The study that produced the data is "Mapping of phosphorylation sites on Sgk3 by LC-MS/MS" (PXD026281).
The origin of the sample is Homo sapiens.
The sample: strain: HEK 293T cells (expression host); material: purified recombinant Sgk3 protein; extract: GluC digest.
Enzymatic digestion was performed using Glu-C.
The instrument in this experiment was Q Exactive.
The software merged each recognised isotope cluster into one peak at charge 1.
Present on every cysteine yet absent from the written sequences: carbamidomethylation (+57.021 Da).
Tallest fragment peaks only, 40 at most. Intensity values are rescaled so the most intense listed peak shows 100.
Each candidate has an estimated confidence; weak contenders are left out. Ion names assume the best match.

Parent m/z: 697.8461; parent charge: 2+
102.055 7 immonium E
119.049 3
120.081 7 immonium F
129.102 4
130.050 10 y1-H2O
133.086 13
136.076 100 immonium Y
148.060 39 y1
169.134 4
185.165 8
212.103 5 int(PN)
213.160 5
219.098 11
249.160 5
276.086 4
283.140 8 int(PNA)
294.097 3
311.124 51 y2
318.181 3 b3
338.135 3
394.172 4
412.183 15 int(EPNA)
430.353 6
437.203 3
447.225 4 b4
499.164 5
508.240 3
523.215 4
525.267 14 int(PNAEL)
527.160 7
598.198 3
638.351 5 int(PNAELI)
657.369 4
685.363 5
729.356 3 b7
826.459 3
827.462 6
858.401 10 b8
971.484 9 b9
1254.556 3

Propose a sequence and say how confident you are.
#1 FGIEPNAELIYE, probability 99%

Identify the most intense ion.
The signal at m/z 136.076 corresponds to immonium Y, namely the immonium ion of tyrosine.

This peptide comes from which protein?
Peptidyl-prolyl cis-trans isomerase FKBP5 (FKBP5, Q13451), residues 233 to 244.

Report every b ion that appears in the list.
b3, b4, b7, b8 and b9.

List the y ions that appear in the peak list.
y1 and y2.